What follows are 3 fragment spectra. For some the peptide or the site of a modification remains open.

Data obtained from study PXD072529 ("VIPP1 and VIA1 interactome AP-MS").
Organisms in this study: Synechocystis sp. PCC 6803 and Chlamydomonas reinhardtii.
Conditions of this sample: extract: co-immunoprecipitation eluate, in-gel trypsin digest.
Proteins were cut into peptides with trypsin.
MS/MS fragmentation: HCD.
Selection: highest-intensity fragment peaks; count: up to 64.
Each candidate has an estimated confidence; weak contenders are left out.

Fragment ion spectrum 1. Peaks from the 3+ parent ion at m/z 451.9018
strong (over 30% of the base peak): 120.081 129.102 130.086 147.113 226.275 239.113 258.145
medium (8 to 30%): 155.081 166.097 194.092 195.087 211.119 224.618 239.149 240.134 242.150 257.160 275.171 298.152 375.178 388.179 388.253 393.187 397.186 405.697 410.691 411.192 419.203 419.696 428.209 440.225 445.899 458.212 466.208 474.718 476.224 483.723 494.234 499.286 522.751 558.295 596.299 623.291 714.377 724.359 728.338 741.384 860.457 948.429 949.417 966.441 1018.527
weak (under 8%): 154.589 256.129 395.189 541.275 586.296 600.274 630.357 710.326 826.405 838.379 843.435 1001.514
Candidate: HTPGTFT[-18.0106]NQIQK
Assignment confidence: low
Alternatives: HTPGT[-18.0106]FTNQIQK - low
The doubt is over which residue is modified.
Source protein: Small ribosomal subunit protein uS2 (CHLREDRAFT_126059, A8IB25)
Peak annotations for the leading candidate: 239.113 b2, 120.081 Imm-F, 129.102 y1-H2O, 147.113 y1, 130.086 y1-NH3, 258.145 y2-NH3, 483.723 b9(2+), 476.224 b5-H2O, 474.718 b9-H2O(2+), 257.160 y2-H2O, 211.119 a2, 419.696 b8(2+), 1018.527 y9, 275.171 y2, 966.441 b9, 393.187 b4, 860.457 y7, 388.253 y3, 375.178 b4-H2O, 558.295 y10(2+), 242.150 internal-QI, 623.291 b6-H2O, 411.192 b8-H2O(2+) M+1, 948.429 b9-H2O, 410.691 b8-H2O(2+), 494.234 b5, 499.286 y4-NH3, 949.417 b9-NH3, 445.899 precursor-H2O(3+), 155.081 internal-PG, 843.435 y7-NH3, 256.129 internal-TPG, 838.379 b8, 630.357 y5, 600.274 internal-PGTFT[-18.0106]N

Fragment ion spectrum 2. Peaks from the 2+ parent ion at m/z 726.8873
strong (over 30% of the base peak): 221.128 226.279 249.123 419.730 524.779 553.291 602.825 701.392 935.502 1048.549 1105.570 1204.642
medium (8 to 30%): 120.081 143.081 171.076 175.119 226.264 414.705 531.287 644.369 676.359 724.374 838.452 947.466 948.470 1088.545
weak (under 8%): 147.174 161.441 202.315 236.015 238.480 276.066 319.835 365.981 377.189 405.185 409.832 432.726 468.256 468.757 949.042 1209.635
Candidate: TFVGP[+15.9949]PHGIQVER
Assignment confidence: low
Peak annotations: 1105.570 y10, 221.128 a2, 553.291 y10(2+), 249.123 b2, 1048.549 y9, 524.779 y9(2+), 935.502 y8, 419.730 y7(2+), 701.392 y6, 1204.642 y11, 602.825 y11(2+), 175.119 y1, 171.076 internal-GP[+15.9949], 676.359 y12(2+), 838.452 y7, 120.081 Imm-F, 143.081 internal-GP[+15.9949]-CO, 1088.545 y10-NH3, 531.287 y4, 644.369 y5, 468.757 y8(2+) M+1, 468.256 y8(2+), 405.185 internal-GP[+15.9949]PH

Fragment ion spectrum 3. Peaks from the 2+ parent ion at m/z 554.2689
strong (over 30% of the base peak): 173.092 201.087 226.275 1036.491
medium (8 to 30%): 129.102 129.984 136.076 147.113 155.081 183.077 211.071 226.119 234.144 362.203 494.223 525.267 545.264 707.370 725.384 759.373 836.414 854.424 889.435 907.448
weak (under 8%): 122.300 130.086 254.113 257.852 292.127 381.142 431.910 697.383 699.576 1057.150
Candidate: AEAE[-18.0106]SLYQSK
Assignment confidence: low
Alternatives: AEAES[-18.0106]LYQSK - very low
The doubt is over which residue is modified.
Peak annotations for the leading candidate: 201.087 b2, 173.092 a2, 1036.491 y9, 234.144 y2, 836.414 y7, 525.267 y4, 907.448 y8, 362.203 y3, 725.384 y6, 889.435 y8-H2O, 136.076 Imm-Y, 707.370 y6-H2O, 129.102 y1-H2O, 545.264 precursor-H2O(2+), 147.113 y1, 183.077 b2-H2O, 292.127 internal-YQ, 254.113 b3-H2O, 130.086 y1-NH3